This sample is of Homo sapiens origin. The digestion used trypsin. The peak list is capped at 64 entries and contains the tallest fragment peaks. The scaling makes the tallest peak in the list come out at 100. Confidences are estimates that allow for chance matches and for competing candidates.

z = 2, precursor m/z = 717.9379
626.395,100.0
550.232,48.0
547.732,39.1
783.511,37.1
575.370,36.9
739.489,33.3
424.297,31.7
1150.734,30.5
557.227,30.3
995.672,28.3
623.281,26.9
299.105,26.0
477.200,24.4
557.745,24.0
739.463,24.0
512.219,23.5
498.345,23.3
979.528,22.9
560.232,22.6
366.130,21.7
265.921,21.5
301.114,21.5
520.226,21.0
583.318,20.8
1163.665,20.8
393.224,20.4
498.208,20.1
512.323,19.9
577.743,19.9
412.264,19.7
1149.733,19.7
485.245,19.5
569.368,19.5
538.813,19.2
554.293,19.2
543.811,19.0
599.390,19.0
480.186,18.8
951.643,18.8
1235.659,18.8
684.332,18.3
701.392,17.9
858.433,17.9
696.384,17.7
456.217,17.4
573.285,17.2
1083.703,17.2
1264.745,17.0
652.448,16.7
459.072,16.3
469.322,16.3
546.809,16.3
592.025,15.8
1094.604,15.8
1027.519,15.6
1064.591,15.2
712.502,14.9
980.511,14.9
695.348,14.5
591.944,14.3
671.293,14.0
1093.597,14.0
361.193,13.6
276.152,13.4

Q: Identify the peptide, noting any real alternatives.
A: (+57.02)-IDPTVLLGALPLR
Chance of being right: 0.85
Also possible: something else (prob. 0.15)

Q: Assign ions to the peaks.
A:
* 626.395 = y6
* 575.370 = y11++
* 739.489 = y7
* 498.345 = y4
* 583.318 = b5
* 1149.733 = y11
* 569.368 = y5
* 951.643 = y9
* 696.384 = b6
* 1264.745 = y12

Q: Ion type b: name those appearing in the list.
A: b5 and b6.